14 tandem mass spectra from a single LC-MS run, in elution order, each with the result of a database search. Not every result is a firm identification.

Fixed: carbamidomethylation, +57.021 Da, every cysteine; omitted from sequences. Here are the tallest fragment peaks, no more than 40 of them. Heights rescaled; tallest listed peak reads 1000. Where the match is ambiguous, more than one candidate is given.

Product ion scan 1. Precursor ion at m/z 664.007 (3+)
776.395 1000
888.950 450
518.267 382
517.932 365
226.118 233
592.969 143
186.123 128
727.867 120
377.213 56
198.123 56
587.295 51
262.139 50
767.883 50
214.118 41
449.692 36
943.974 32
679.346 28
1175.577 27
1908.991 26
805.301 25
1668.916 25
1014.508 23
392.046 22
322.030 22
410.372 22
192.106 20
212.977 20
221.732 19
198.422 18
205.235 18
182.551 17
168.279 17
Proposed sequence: NVPQPPAQPQRPSTDTTR (90%)
Bonds covered: 5 of 17
Ion assignments: a2 186.12, PQ-CO internal 198.12, b2 214.12, PQ internal 226.12, y3 377.21, b5-H2O 518.27, y16+++ 592.97, y12++ 679.35, y13++ 727.87, y14-NH3++ 767.88, y14++ 776.40, y16++ 888.95

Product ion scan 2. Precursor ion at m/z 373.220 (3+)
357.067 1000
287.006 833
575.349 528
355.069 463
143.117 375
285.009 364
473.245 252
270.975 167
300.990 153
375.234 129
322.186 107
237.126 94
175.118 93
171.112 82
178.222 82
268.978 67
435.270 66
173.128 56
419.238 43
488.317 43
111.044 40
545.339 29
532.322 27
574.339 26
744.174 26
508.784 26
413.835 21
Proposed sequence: LAHLPLPNSR (90%)
Bonds covered: 5 of 9
Ion assignments: y1 175.12, y4++ 237.13, b3 322.19, b4 435.27, y4 473.25, b5 532.32

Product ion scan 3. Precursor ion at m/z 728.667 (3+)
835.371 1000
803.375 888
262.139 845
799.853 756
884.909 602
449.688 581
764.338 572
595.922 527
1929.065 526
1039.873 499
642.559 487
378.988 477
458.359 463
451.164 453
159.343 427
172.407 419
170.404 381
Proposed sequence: SAEQVAAAQADYEKEM[Oxidation]AEAR (60%) or something unlisted (40%)
Ion assignments: y13++ 764.34, y14++ 799.85, y15-CH4SO++ 803.38, y15++ 835.37, y16++ 884.91

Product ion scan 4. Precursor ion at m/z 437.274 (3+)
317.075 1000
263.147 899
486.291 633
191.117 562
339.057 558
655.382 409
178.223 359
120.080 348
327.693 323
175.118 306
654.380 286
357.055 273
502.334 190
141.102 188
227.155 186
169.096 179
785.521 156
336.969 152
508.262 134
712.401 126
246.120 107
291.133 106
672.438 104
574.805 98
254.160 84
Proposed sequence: RRPDIAVTILR (90%)
Bonds covered: 4 of 10
Ion assignments: y1 175.12, b4++ 263.15, y4 502.33, b4-NH3 508.26, y6 672.44, y7 785.52

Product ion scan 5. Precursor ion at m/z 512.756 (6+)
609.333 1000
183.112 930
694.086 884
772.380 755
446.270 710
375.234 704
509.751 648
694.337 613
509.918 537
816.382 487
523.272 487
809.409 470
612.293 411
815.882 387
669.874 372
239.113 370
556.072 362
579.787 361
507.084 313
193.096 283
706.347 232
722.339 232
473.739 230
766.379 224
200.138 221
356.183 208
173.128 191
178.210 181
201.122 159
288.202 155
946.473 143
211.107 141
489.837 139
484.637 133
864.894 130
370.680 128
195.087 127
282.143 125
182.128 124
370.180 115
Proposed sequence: QVAGYTHPTSGTIKFEGHDVHAEYASLR (90%)
Bonds covered: 10 of 27
Ion assignments: SL-CO internal 173.13, SL-H2O internal 183.11, GH internal 195.09, a2 200.14, SL internal 201.12, b2-NH3 211.11, TH internal 239.11, b3-NH3 282.14, y2 288.20, b7-H2O++ 370.18, y3 375.23, y4 446.27, y8++ 473.74, precursor-H2O^6 509.75, precursor-NH3^6 509.92, y9++ 523.27, y5 609.33, y19+++ 706.35, y21+++ 772.38, y7 809.41, y14++ 815.88, y14++ 13C 816.38, y8 946.47

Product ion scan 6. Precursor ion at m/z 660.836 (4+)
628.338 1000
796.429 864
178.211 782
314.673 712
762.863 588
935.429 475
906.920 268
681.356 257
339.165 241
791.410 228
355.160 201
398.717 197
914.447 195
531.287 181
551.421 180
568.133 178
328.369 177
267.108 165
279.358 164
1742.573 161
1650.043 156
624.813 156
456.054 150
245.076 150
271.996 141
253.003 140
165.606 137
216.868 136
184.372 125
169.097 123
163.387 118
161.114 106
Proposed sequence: EHPDSKVDVLQLPAADEPAPGDLAR (90%)
Bonds covered: 6 of 24
Ion assignments: PA internal 169.10, DE internal 245.08, b2 267.11, y6++ 314.67, PAAD internal 355.16, y8++ 398.72, y5 531.29, b11++ 624.81, y6 628.34, b12++ 681.36, y8 796.43

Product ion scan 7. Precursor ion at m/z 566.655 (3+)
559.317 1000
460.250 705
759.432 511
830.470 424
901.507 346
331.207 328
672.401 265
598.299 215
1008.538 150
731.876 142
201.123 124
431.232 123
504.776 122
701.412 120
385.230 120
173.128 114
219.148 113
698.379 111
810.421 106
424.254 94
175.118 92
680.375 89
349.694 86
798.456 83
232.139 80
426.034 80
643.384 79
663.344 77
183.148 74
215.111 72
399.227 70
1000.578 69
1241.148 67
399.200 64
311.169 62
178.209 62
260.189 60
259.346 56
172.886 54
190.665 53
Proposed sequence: EKALQQVAASLVEVGR (99%)
Bonds covered: 10 of 15
Ion assignments: SL-CO internal 173.13, y1 175.12, SL internal 201.12, y2-NH3 215.11, y2 232.14, b3-H2O 311.17, y3 331.21, b6++ 349.69, b7++ 399.23, b4-H2O 424.25, y4 460.25, b10-H2O++ 504.78, y5 559.32, y6 672.40, b6-H2O 680.38, b6 698.38, y7 759.43, y8 830.47, y9 901.51, y10 1000.58, b10-H2O 1008.54

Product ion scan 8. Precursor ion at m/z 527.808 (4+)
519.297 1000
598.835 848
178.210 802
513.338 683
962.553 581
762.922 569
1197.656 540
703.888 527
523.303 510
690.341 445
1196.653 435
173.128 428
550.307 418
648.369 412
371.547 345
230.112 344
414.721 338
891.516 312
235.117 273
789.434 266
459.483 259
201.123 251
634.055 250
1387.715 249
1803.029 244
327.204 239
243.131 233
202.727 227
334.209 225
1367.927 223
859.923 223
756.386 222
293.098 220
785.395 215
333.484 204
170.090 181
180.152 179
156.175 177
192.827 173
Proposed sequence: KLTVAATQVPHAEILEFIK (90%)
Bonds covered: 7 of 18
Ion assignments: TV-CO internal 173.13, TV internal 201.12, TQ internal 230.11, PH internal 235.12, EI internal 243.13, b7-H2O++ 334.21, b5 513.34, precursor-H2O++++ 523.30, y9++ 550.31, y10++ 598.84, y11++ 648.37, y12-NH3++ 703.89, y13++ 762.92, y14-H2O++ 789.43, y7 891.52, y8 962.55, y10 1196.65, y10 13C 1197.66

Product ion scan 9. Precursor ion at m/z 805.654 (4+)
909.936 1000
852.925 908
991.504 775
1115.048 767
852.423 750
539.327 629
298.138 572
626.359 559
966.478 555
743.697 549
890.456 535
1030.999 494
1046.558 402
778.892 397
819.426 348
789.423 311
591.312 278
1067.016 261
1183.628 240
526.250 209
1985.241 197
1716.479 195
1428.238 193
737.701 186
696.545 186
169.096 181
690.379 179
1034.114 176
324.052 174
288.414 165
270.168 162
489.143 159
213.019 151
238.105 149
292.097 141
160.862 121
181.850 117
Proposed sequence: KFDTVVEATPAELDFGSQTHSGLYSPGPLR (99%)
Bonds covered: 15 of 29
Ion assignments: PA internal 169.10, y5++ 270.17, PAE internal 298.14, PAELD internal 526.25, y5 539.33, b5 591.31, y6 626.36, b6 690.38, y21+++ 743.70, y15++ 778.89, y7 789.42, b7 819.43, y16++ 852.42, y16++ 13C 852.93, b8 890.46, y17++ 909.94, y18++ 966.48, b9 991.50, y19++ 1031.00, y10 1046.56, y21++ 1115.05, y11 1183.63

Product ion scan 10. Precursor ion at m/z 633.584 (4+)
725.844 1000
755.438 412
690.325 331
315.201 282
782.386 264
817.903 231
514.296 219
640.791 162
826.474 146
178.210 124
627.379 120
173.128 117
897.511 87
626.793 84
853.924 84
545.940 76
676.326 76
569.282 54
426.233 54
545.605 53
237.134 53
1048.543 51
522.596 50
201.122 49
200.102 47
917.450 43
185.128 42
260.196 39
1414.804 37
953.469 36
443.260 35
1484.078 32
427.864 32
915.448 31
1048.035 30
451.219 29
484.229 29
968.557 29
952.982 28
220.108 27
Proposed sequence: ALSHFGEHSAGWVALAAAGALAQPAK (99%)
Bonds covered: 13 of 25
Ion assignments: b2 185.13, AQ internal 200.10, y2-NH3 201.12, y3 315.20, y4-NH3 426.23, y4 443.26, b14+++ 484.23, y5 514.30, b16+++ 545.61, b16+++ 13C 545.94, b17+++ 569.28, y6 627.38, b12++ 640.79, b13++ 690.33, b14++ 725.84, y8 755.44, b15++ 782.39, b16++ 817.90, y9 826.47, y10 897.51, b19++ 917.45, y11 968.56

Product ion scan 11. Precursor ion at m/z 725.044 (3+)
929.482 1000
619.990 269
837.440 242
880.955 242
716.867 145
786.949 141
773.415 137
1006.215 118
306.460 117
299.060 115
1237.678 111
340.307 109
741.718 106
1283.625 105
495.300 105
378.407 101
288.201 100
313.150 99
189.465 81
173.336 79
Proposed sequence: SDIPSGALEADESRAVSLLSR (90%)
Bonds covered: 5 of 20
Ion assignments: PSGA internal 313.15, y18+++ 619.99, y13++ 716.87, y14++ 773.42, y16++ 837.44, y17++ 880.96, y18++ 929.48

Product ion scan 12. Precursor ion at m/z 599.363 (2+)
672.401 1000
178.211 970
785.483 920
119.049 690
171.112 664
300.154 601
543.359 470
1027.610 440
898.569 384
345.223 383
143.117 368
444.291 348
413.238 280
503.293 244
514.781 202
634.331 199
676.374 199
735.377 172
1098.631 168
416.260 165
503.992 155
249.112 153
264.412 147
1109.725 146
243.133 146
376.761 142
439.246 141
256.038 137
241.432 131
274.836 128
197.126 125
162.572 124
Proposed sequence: VAELLEVVGLR (99%)
Bonds covered: 7 of 10
Ion assignments: a2 143.12, b2 171.11, EL internal 243.13, b3 300.15, y3 345.22, b4 413.24, y4 444.29, y5 543.36, y6 672.40, y7 785.48, y8 898.57, y9 1027.61
Another precursor seems to contribute: SPSGVSSFQALTMSLAGR (3+), giving y4 416.26, y5 503.29, y6 634.33, y7 735.38

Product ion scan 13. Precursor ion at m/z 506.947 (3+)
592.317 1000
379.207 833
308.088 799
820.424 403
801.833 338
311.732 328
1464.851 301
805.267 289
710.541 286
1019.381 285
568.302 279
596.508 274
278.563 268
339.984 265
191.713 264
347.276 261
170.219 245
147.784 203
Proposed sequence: LGTNSLLDINVFGR (60%) or something unlisted (40%)
Ion assignments: y3 379.21, b6-H2O 568.30, y5 592.32, y7 820.42

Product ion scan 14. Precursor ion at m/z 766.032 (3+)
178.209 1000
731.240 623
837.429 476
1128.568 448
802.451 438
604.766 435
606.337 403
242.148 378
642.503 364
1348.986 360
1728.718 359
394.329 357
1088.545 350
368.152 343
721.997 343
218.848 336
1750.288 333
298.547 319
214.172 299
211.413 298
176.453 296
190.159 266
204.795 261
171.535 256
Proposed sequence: QLPVPGCWDDPDNPVNFIGR (60%) or something unlisted (40%)
Ion assignments: b2 242.15, y5 606.34, y7 802.45, y10 1128.57

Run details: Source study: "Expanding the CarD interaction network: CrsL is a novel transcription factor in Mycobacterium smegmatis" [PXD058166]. The biological source of the sample is Mycolicibacterium smegmatis. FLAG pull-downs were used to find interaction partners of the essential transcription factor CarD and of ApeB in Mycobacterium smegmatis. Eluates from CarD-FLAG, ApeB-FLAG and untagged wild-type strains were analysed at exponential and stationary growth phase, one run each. Sample conditions: material: cells; genotype: wild type (untagged); time: stationary phase (24 h); medium: Middlebrook 7H9 with 0.2% glycerol and 0.05% Tween 80; extract: anti-FLAG immunoprecipitation eluate. Protease for the digest: trypsin. Fragmentation by HCD; spectra measured on Orbitrap Fusion Lumos.